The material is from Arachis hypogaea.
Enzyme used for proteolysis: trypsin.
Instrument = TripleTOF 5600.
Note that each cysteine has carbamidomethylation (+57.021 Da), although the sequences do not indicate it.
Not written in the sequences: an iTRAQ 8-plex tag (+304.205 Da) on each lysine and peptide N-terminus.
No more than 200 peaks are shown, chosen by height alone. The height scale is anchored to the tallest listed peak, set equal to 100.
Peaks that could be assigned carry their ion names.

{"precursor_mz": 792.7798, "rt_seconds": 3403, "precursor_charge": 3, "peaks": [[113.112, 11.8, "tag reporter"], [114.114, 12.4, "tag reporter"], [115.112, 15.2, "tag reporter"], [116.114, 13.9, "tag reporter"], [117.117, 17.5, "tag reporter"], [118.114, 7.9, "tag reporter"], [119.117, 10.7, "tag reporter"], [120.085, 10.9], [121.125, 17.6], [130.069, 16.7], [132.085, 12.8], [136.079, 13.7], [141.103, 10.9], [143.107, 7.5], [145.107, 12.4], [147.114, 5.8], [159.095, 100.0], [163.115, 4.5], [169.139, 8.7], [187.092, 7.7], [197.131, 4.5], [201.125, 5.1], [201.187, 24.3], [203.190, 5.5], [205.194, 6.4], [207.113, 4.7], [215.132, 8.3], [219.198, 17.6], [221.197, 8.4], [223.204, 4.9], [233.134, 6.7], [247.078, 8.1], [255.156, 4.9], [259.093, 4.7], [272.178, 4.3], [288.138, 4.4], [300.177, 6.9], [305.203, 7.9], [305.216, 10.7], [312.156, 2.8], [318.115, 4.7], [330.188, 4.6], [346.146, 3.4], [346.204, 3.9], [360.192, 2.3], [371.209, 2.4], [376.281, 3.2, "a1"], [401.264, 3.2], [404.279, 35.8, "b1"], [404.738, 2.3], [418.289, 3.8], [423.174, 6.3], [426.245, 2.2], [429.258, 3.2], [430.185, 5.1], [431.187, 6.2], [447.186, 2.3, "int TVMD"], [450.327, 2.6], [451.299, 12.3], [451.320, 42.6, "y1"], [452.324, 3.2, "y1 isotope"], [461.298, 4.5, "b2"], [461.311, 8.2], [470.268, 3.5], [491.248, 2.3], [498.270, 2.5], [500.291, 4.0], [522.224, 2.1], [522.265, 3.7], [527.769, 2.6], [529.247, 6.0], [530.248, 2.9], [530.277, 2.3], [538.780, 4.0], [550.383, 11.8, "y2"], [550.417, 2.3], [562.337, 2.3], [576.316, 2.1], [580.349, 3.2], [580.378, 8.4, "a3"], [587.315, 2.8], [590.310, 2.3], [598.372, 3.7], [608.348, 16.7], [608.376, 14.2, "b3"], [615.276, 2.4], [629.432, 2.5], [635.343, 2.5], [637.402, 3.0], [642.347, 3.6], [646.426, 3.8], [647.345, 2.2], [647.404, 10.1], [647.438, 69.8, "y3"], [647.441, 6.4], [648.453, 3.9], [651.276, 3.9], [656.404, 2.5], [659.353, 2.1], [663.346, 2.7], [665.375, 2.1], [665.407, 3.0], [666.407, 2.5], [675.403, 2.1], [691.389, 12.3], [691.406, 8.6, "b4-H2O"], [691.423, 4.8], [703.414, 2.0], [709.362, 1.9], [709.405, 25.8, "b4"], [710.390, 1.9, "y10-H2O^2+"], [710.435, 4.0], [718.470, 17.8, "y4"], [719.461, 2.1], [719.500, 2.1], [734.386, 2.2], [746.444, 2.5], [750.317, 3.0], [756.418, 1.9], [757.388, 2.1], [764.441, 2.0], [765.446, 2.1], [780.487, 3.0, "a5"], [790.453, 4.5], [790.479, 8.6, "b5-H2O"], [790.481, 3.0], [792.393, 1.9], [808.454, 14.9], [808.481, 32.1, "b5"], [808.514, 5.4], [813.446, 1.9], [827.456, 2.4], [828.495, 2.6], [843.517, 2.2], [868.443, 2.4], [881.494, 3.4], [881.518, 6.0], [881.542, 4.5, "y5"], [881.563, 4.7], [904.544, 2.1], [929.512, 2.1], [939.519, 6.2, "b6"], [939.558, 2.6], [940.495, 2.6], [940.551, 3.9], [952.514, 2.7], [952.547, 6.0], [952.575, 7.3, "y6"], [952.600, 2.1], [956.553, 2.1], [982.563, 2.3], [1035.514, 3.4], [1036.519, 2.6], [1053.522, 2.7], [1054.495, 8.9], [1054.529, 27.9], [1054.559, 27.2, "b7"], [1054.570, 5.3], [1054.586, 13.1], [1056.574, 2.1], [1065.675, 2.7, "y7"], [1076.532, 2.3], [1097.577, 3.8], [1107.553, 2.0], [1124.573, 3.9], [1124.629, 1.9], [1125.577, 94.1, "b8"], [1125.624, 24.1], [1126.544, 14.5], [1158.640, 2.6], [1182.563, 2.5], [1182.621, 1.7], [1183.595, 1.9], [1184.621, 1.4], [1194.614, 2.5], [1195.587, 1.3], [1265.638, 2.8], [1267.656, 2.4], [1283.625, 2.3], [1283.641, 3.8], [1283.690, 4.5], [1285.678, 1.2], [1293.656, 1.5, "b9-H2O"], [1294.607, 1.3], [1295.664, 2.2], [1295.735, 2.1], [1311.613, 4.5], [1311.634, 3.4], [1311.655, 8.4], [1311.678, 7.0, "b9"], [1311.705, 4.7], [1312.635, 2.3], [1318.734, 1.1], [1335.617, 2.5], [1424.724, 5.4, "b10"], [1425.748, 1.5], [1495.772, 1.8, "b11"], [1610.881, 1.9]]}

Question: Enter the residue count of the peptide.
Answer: Number of residues: 16.

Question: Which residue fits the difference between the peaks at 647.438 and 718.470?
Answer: The distance between the peaks is 71.032, which fits the residue mass of alanine (A), 71.037.

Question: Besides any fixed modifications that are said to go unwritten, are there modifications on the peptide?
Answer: Negative.

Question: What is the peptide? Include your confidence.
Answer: VGFTVMDAWLAYAPVK [secure, 99%]